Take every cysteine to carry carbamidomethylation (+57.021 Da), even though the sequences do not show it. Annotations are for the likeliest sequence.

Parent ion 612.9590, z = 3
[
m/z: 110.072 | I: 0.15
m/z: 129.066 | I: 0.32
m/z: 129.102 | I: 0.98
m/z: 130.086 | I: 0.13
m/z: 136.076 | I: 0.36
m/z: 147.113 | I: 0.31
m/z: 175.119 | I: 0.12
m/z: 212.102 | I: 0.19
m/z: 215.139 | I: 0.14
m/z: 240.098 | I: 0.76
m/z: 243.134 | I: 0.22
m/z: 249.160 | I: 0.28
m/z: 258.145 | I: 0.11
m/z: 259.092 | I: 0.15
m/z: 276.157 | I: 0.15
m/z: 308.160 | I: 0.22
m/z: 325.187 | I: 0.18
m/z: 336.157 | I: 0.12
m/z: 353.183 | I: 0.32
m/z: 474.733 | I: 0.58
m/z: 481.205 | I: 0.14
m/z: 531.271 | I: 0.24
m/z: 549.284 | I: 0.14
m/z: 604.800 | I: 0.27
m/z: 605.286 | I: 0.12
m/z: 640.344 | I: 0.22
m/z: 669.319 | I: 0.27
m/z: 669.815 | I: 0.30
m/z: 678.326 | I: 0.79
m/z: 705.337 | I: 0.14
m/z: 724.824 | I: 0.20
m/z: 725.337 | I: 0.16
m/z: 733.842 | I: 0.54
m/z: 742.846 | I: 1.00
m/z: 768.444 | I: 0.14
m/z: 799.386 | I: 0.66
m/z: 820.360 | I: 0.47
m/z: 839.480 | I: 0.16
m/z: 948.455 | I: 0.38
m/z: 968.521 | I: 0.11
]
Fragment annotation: imm(H) 110.072; y1-H2O+ 129.102; y1-NH3+ 130.086; y1+ 147.113; a2+ 212.102; internal LE-CO 215.139; b2+ 240.098; internal LE 243.134; y2-H2O+ 258.145; internal EE 259.092; y2+ 276.157; a3+ 325.187; b3-NH3+ 336.157; b3+ 353.183; y9++ 549.284; y10-H2O++ 604.800; y10-NH3++ 605.286; y5+ 640.344; y11-H2O++ 669.319; y11-NH3++ 669.815; y11++ 678.326; b12++ 724.824; y12-H2O++ 733.842; y12++ 742.846; y6+ 768.444; y13++ 799.386; y7+ 839.480; y8+ 968.521
Suggested sequence: [-18.0106]-EQLEEEEEAKHNLEK (confidence 0.70)
Observed mass: 1835.855 Da

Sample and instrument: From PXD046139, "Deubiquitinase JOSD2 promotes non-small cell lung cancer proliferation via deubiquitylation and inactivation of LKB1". Sample source (organism): Homo sapiens. Recorded for this sample: material: cell lysate affinity pull-down. The enzyme used for digestion was trypsin. Fragmentation was carried out by HCD, with Q Exactive Plus as the instrument.